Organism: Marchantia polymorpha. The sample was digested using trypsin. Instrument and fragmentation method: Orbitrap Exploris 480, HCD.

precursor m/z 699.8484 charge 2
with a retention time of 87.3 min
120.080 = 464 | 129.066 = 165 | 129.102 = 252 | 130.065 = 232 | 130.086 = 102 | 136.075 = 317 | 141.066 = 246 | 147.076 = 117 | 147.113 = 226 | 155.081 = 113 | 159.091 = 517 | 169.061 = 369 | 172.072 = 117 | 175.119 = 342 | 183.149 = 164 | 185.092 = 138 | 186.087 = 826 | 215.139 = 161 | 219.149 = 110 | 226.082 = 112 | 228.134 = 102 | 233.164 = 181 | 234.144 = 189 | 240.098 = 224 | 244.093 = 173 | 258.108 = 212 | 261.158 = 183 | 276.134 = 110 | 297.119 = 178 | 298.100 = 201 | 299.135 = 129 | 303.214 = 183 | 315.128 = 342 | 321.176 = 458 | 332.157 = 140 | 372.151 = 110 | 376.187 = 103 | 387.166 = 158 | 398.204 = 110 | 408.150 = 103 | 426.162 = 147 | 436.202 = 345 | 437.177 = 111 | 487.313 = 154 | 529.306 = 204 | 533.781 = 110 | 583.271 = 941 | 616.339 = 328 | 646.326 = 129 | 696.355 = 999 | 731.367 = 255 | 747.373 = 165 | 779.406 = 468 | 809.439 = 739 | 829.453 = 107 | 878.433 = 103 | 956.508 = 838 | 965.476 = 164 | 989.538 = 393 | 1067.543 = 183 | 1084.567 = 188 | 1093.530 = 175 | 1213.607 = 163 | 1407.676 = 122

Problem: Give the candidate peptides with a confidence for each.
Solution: ANEQFIIFDSSK, 0.99

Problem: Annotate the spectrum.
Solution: 147.113 = y(1), 234.144 = y(2), 321.176 = y(3), 436.202 = y(4), 583.271 = y(5), 696.355 = y(6), 809.439 = y(7), 956.508 = y(8), 1084.567 = y(9), 1213.607 = y(10), 186.087 = b(2), 315.128 = b(3), 129.102 = y(1)-H2O, 130.086 = y(1)-NH3, 1067.543 = y(9)-NH3, 533.781 = y(9)-H2O²⁺, 169.061 = b(2)-NH3, 297.119 = b(3)-H2O, 298.100 = b(3)-NH3, 426.162 = b(4)-NH3, 226.082 = int. NE-H2O, 233.164 = int. FI-CO, 240.098 = int. EQ-H2O, 244.093 = int. NE, 258.108 = int. EQ, 261.158 = int. FI, 276.134 = int. QF, 372.151 = int. NEQ, 376.187 = int. IFD, 120.080 = imm F

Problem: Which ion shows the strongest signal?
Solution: Identity of m/z 696.355: y(6) - the last 6 residues (IFDSSK), charge 1+.

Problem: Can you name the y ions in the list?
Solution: y1, y2, y3, y4, y5, y6, y7, y8, y9 and y10.